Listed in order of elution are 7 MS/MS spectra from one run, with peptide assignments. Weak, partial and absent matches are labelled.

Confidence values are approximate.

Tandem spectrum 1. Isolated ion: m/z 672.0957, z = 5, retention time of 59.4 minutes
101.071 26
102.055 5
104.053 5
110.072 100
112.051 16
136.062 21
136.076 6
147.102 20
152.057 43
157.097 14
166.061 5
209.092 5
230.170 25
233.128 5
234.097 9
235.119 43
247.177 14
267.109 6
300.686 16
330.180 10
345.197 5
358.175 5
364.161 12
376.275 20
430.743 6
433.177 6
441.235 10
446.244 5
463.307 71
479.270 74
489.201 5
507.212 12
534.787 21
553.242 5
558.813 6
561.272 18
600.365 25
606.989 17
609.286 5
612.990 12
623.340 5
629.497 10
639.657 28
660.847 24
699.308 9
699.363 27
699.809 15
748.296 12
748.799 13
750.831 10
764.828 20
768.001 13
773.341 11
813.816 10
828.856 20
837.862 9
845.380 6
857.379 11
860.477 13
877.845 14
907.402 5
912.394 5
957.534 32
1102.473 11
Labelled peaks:
m/z 110.072: immonium H
m/z 479.270: y6^2
m/z 463.307: y2
m/z 235.119: int. PH
m/z 957.534: y6
m/z 101.071: immonium Q
m/z 230.170: tag ion
m/z 600.365: y3
m/z 660.847: y9^2
m/z 534.787: y7-18^2
m/z 376.275: y1
m/z 561.272: b3
m/z 300.686: y3^2
m/z 877.845: b14-98^2
m/z 748.799: b12-98^2 M+1
m/z 860.477: y5
m/z 748.296: b12-98^2
m/z 364.161: int. PHE
m/z 813.816: b13-98^2
m/z 267.109: int. HE
m/z 430.743: y5^2
m/z 136.076: immonium Y
m/z 446.244: b2
m/z 345.197: b1
m/z 358.175: int. PPY
m/z 104.053: immonium M
m/z 102.055: immonium E
Peptide call: (tmt)-DTDS(ph)TGS(ph)PDRDGMQPSPHEPPYHSK(tmt)
ID confidence: toss-up, 55%
Not ruled out: (tmt)-DTDST(ph)GS(ph)PDRDGMQPSPHEPPYHSK(tmt) [long shot, 25%]; (tmt)-DTDS(ph)T(ph)GSPDRDGMQPSPHEPPYHSK(tmt) [long shot, 10%]
Too few site-determining ions to place the modification firmly.
Neutral mass: 3355.442 Da

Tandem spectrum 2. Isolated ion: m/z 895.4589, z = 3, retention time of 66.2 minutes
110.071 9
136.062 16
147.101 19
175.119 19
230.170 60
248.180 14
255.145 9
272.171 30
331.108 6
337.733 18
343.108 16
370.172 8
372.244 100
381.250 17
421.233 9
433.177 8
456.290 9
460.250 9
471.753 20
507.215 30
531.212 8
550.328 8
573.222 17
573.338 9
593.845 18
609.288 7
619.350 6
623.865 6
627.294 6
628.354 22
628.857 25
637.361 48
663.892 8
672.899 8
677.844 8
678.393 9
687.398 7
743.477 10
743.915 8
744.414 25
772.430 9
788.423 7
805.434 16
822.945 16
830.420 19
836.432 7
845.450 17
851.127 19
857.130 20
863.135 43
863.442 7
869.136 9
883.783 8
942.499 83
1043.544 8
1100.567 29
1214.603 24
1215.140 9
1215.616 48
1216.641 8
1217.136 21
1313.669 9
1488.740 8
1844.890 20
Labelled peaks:
m/z 372.244: b3-98^2
m/z 942.499: y9
m/z 230.170: tag ion
m/z 637.361: b9-98^2
m/z 272.171: y2
m/z 1100.567: y11
m/z 1214.603: y12
m/z 471.753: y9^2
m/z 175.119: y1
m/z 593.845: b8-98^2
m/z 337.733: b2^2
m/z 845.450: y8
m/z 822.945: b13-98^2
m/z 743.477: b3-98
m/z 1313.669: y13
m/z 255.145: y2-17
m/z 456.290: b5-98^2
m/z 772.430: b12-98^2
m/z 573.338: y5
m/z 421.233: b3^2
m/z 460.250: y4
m/z 550.328: b7-98^2
m/z 370.172: int. NGTP
m/z 1043.544: y10
m/z 743.915: b11-98^2
m/z 788.423: y7
Peptide call: (tmt)-SK(tmt)S(ph)PASTSSVNGTPGSQLSTPR
ID confidence: very likely, 95%
Not ruled out: none close
PTMs: a TMT 6/10/11-plex tag on the N-terminus, a TMT 6/10/11-plex tag on K2 and phosphorylation on S3
Formula: C103[13C]8H189N30[15N]2O42P
Backbone bonds with an ion: 13 of 21
Neutral mass: 2683.355 Da
Order not fixed by the main ion series: S1-K2, P4-S9, S16-Q17, S19-T20

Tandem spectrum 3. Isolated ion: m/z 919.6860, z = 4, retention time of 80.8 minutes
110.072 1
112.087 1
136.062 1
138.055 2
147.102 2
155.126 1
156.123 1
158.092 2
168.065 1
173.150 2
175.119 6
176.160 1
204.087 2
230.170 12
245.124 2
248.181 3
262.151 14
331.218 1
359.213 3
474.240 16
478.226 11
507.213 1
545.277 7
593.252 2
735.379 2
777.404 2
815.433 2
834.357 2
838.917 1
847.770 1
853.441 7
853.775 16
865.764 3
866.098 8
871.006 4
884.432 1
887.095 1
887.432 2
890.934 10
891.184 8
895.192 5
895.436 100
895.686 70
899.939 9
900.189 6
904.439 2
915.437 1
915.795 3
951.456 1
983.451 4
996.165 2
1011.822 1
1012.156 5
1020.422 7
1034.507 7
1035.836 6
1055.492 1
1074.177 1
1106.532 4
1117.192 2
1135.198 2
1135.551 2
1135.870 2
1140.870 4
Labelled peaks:
m/z 474.240: b2
m/z 853.775: b17^3 M+1
m/z 262.151: y2
m/z 230.170: tag ion
m/z 478.226: y4
m/z 545.277: b3
m/z 1020.422: y10-98
m/z 853.441: b17^3
m/z 175.119: y1
m/z 895.192: parent-98^4
m/z 983.451: b7
m/z 359.213: b1
m/z 593.252: y5
m/z 777.404: b15^3
m/z 735.379: b9^2
m/z 245.124: y2-17
m/z 834.357: y8-98
m/z 158.092: y1-17
m/z 112.087: immonium R-17
m/z 331.218: a1
m/z 951.456: b13^2
m/z 838.917: y14-98^2
Peptide call: (tmt)-EDAPPEDK(tmt)ESESEAK(tmt)LDGETAS(ph)DSESR
ID confidence: toss-up, 55%
Not ruled out: (tmt)-EDAPPEDK(tmt)ESESEAK(tmt)LDGET(ph)ASDSESR [toss-up, 40%]
Too few site-determining ions to place the modification firmly.
Neutral mass: 3674.715 Da

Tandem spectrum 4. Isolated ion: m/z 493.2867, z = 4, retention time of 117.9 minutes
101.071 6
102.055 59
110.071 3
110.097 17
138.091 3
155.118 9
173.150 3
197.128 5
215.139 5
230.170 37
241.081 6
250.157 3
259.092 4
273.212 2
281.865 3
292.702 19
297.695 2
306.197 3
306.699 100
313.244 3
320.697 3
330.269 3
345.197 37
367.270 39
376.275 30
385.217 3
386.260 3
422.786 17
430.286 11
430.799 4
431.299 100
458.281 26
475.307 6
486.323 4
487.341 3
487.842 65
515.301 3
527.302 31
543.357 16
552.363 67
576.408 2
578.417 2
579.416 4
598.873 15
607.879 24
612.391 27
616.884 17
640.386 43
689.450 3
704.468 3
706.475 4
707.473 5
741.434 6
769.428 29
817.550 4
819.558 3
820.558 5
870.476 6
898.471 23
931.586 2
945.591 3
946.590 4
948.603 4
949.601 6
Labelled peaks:
m/z 431.299: y3^2
m/z 552.363: y5^2
m/z 487.842: y4^2
m/z 102.055: immonium E
m/z 640.386: b4-98
m/z 367.270: y2^2
m/z 345.197: b1
m/z 230.170: tag ion
m/z 527.302: b3-98
m/z 376.275: y1
m/z 769.428: b5-98
m/z 458.281: b2
m/z 607.879: y6-18^2
m/z 898.471: b6-98
m/z 422.786: y3-17^2
m/z 616.884: y6^2
m/z 543.357: y5-18^2
m/z 430.286: a2
m/z 241.081: int. EE-18
m/z 101.071: immonium Q
m/z 486.323: int. QK(tmt)
m/z 259.092: int. EE
Peptide call: (tmt)-DLS(ph)LEEIQK(tmt)K(tmt)
ID confidence: near certain, 99%
Not ruled out: none close
PTMs: a TMT 6/10/11-plex tag on the N-terminus, phosphorylation on S3, a TMT 6/10/11-plex tag on K9 and a TMT 6/10/11-plex tag on K10
Formula: C76[13C]12H152N16[15N]3O28P
Backbone bonds with an ion: 8 of 9
Neutral mass: 1969.118 Da
Order not fixed by the main ion series: S3-L4

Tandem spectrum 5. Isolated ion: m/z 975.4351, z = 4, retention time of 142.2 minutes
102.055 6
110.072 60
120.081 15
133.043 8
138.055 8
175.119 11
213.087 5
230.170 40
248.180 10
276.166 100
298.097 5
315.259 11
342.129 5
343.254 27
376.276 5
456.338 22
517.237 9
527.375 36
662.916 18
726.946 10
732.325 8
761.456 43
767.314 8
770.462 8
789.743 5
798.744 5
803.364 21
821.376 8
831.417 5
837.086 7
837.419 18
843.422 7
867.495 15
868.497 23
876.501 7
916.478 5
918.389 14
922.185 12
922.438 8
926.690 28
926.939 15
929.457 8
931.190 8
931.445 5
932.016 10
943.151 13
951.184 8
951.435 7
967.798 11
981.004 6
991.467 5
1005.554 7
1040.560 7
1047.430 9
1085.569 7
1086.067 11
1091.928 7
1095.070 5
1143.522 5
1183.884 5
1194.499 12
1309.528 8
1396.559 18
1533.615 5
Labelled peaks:
m/z 276.166: y2
m/z 110.072: immonium H
m/z 761.456: b10-98^2
m/z 230.170: tag ion
m/z 527.375: b3
m/z 343.254: b1
m/z 868.497: b6
m/z 456.338: b2
m/z 803.364: y8-98
m/z 662.916: b8^2
m/z 1396.559: y13-98
m/z 867.495: b12-98^2
m/z 120.081: immonium F
m/z 918.389: y9-98
m/z 1194.499: y11-98
m/z 175.119: y1
m/z 1086.067: b15-98^2 M+1
m/z 315.259: a1
m/z 932.016: b13-98^2
m/z 726.946: b9^2
m/z 517.237: y5-98
m/z 1047.430: y10-98
m/z 767.314: y14-98^2
m/z 732.325: y7-98
m/z 1309.528: y12-98
m/z 133.043: immonium C(cam)
m/z 1085.569: b15-98^2
m/z 1005.554: b14-98^2
m/z 102.055: immonium E
m/z 981.004: b13^2
m/z 342.129: int. PED
m/z 1533.615: y14-98
m/z 298.097: int. C(cam)H
m/z 213.087: int. PD
m/z 916.478: b12^2
Peptide call: (tmt)-LLAPEDVK(tmt)QS(ph)PDEFC(cam)HSDFEDASQGS(ph)DTR
ID confidence: very likely, 85%
Not ruled out: (tmt)-LLAPEDVK(tmt)QS(ph)PDEFC(cam)HSDFEDAS(ph)QGSDTR [long shot, 15%]
Too few site-determining ions to place the modification firmly.
PTMs: a TMT 6/10/11-plex tag on the N-terminus, a TMT 6/10/11-plex tag on K8, phosphorylation on S10, carbamidomethylation on C15 and phosphorylation on S26
Formula: C153[13C]8H248N40[15N]2O64P2S
Backbone bonds with an ion: 10 of 28
Neutral mass: 3897.711 Da
Order not fixed by the main ion series: P4-D6, V7-K8, S10-D12, F14-D27

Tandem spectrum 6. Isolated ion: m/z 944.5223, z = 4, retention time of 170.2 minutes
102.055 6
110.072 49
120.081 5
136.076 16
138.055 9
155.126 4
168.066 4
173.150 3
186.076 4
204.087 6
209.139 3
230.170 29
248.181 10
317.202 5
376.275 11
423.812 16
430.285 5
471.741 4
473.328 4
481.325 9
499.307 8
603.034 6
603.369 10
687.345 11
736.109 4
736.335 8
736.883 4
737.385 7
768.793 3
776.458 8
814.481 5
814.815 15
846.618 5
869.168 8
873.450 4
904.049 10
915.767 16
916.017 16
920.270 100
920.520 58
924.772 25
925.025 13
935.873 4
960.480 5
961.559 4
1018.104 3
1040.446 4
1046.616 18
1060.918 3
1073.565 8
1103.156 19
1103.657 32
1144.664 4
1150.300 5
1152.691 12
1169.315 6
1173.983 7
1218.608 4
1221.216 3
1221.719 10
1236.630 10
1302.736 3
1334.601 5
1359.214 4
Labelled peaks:
m/z 110.072: immonium H
m/z 1103.657: y14^2 M+1
m/z 230.170: tag ion
m/z 1103.156: y14^2
m/z 1046.616: y13^2
m/z 136.076: immonium Y
m/z 423.812: y3^2
m/z 1152.691: y15^2
m/z 376.275: y1
m/z 687.345: b11-98^2
m/z 603.369: y10^3 M+1
m/z 904.049: y10^2
m/z 1236.630: b10-98
m/z 481.325: y4^2
m/z 1073.565: b9-98
m/z 499.307: b3-98
m/z 736.335: b11^2
m/z 603.034: y10^3
m/z 102.055: immonium E
m/z 846.618: y3
m/z 317.202: b1
m/z 430.285: b2
m/z 960.480: b8-98
m/z 814.481: y16^3
m/z 1334.601: b10
m/z 961.559: y11^2
m/z 1040.446: b8-18
m/z 873.450: b7-98
m/z 736.883: b12-98^2
m/z 768.793: y15^3
m/z 1221.216: y16^2
m/z 1018.104: y12^2
Peptide call: (tmt)-SLS(ph)TSGESLYHVLGLDK(tmt)NATSDDIK(tmt)K(tmt)
ID confidence: likely, 75%
Not ruled out: (tmt)-SLST(ph)SGESLYHVLGLDK(tmt)NATSDDIK(tmt)K(tmt) [long shot, 10%]; (tmt)-SLSTS(ph)GESLYHVLGLDK(tmt)NATSDDIK(tmt)K(tmt) [long shot, 10%]
Too few site-determining ions to place the modification firmly.
Neutral mass: 3774.060 Da

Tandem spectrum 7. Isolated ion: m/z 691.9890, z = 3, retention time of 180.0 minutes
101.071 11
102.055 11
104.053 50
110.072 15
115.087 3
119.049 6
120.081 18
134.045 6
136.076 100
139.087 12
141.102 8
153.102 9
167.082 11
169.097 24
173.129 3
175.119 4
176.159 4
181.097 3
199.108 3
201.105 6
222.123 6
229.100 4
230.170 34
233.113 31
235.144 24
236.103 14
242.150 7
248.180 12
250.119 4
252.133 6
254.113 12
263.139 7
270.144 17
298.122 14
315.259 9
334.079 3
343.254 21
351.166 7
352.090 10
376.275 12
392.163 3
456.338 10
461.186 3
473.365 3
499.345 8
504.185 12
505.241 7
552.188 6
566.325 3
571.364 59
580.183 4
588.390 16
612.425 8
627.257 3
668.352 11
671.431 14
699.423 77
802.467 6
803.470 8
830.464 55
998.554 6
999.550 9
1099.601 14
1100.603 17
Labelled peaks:
m/z 136.076: immonium Y
m/z 699.423: b4
m/z 571.364: b3
m/z 830.464: b5
m/z 104.053: immonium M
m/z 230.170: tag ion
m/z 233.113: y2
m/z 169.097: int. PA
m/z 235.144: int. YV-28
m/z 343.254: b1
m/z 1100.603: b8 M+1
m/z 270.144: int. PAT
m/z 671.431: a4
m/z 1099.601: b8
m/z 101.071: immonium Q
m/z 456.338: b2
m/z 352.090: int. PSS(ph)
m/z 315.259: a1
m/z 141.102: int. PA-28
m/z 263.139: int. YV
m/z 998.554: b7
m/z 802.467: a5
m/z 252.133: int. PAT-18
m/z 201.105: int. MP-28
m/z 134.045: y1
m/z 580.183: int. PSS(ph)PM
m/z 229.100: int. MP
m/z 199.108: int. TP
m/z 334.079: int. PSS(ph)-18
m/z 392.163: int. PMY
m/z 181.097: int. TP-18
Peptide call: (tmt)-ILDQMPATPSS(ph)PMYVD
ID confidence: likely, 80%
Not ruled out: (tmt)-ILDQMPATPS(ph)SPMYVD [long shot, 15%]
Too few site-determining ions to place the modification firmly.
Neutral mass: 2072.945 Da

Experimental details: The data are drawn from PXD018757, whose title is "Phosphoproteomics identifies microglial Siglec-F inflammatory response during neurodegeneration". In terms of species, the sample is from Mus musculus. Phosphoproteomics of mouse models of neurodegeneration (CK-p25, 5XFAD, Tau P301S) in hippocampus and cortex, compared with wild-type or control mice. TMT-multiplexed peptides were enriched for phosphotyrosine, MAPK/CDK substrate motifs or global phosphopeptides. Conditions of this sample: method: TMT labelled, phosphopeptide enrichment, LC-MS/MS. Proteolysis: trypsin. Frag. method: HCD.